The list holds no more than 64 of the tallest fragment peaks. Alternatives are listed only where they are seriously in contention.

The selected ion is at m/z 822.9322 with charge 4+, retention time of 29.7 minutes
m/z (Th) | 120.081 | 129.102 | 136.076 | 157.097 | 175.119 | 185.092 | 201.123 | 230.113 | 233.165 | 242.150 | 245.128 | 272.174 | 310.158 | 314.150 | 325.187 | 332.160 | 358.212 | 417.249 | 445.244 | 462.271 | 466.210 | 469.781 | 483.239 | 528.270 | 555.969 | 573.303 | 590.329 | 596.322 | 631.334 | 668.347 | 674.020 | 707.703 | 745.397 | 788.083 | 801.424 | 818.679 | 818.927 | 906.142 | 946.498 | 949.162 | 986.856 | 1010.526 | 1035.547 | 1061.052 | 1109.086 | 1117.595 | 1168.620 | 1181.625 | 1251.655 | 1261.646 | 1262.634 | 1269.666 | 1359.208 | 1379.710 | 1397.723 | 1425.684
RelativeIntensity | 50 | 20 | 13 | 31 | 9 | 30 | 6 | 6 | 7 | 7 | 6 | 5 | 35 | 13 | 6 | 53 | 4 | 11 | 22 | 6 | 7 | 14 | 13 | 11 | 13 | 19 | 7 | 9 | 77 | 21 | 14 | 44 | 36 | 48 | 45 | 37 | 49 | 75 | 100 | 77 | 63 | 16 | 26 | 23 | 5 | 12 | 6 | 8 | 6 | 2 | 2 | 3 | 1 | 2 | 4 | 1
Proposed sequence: SPFLQK(+226.08)QLTQPETHFGREPAAAISRPR
Reliability: strong, 85%
Other possibilities: none in contention
Calculated monoisotopic mass: 3287.6986 Da
Precursor mass error: +0.3 ppm
Backbone bonds with an ion: 13 of 26
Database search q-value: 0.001
Source protein: Drebrin-like protein (DBNL, Q9UJU6)
Protein's organism: Homo sapiens
Precursor neutral mass: 3287.700 Da
Annotated peaks: 946.498: y17++; 631.334: y17+++; 906.142: y22+++; 332.160: b3; 120.081: imm. F; 818.927: precursor-NH3++++ M+1; 788.083: y21+++; 707.703: y19+++; 818.679: precursor-NH3++++; 745.397: y20+++; 157.097: a2; 185.092: b2; 1035.547: y25+++; 1061.052: y19++; 445.244: b4; 573.303: b5; 1010.526: y18++; 674.020: y18+++; 469.781: y9++; 555.969: y15+++; 483.239: internal-QK(+226.08); 314.150: b3-H2O; 1117.595: y20++; 417.249: a4; 528.270: b7++; 596.322: internal-LQK(+226.08); 175.119: y1; 1181.625: y21++; 242.150: internal-LQ; 245.128: internal-PF; 1168.620: b8; 1251.655: b9-H2O; 201.123: internal-IS; 230.113: internal-TQ; 272.174: y2; 1109.086: y20-NH3++; 1397.723: b10; 358.212: internal-PFL; 1269.666: b9; 1379.710: b10-H2O

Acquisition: Organism(s): Homo sapiens. TurboID streptavidin pull-down gel bands; reduction, alkylation, in-gel trypsin digestion. Peptides were produced with trypsin as the protease. Fragmented by HCD.